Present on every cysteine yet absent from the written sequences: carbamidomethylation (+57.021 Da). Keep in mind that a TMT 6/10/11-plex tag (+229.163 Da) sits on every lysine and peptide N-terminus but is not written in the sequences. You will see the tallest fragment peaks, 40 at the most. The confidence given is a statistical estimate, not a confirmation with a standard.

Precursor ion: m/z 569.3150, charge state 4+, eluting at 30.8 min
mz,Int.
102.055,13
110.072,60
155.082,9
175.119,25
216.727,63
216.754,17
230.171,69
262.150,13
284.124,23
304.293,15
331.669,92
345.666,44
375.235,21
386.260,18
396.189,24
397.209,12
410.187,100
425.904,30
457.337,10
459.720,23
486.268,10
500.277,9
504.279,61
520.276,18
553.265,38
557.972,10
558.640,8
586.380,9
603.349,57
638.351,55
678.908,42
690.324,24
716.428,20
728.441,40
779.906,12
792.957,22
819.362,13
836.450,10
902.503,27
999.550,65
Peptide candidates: {"YCHEVKPGEIVEISR": "99%"}
Chemical formula: C95[13C]8H166N24[15N]2O29S
Monoisotopic mass: 2273.2244 Da
Error: +2.9 ppm
Explained intensity: 81%
Cleavages seen: 12 of 14
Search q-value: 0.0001
Source protein: Amidophosphoribosyltransferase (Ppat, P35433)
Position in protein: 246-260
Measured neutral mass: 2273.231 Da
Assigned peaks: 102.06 (imm(E)); 110.07 (imm(H)); 155.08 (internal-PG); 175.12 (y1); 230.17 (whole tag); 262.15 (y2); 284.12 (internal-PGE); 345.67 (b3++); 375.24 (y3); 397.21 (internal-PGEI); 410.19 (b4++); 425.90 (b6+++); 457.34 (internal-VK); 459.72 (b5++); 486.27 (y4-H2O); 500.28 (y9++); 504.28 (y4); 520.28 (b9+++); 553.27 (b2); 557.97 (b10+++); 586.38 (internal-EVK); 603.35 (y5); 638.35 (b6++); 678.91 (y10++); 690.32 (b3); 716.43 (y6); 728.44 (y11++); 779.91 (b9++); 792.96 (y12++); 819.36 (b4); 836.45 (b10++); 902.50 (y8); 999.55 (y9)

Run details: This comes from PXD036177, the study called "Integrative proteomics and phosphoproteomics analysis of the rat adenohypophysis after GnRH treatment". Species: Rattus norvegicus. Sample conditions: material: adenohypophysis; multiplexed conditions: negative control and GnRH (gonadorelin) treated. Cleavage enzyme: trypsin. MS instrument: Q Exactive HF | fragmentation: HCD.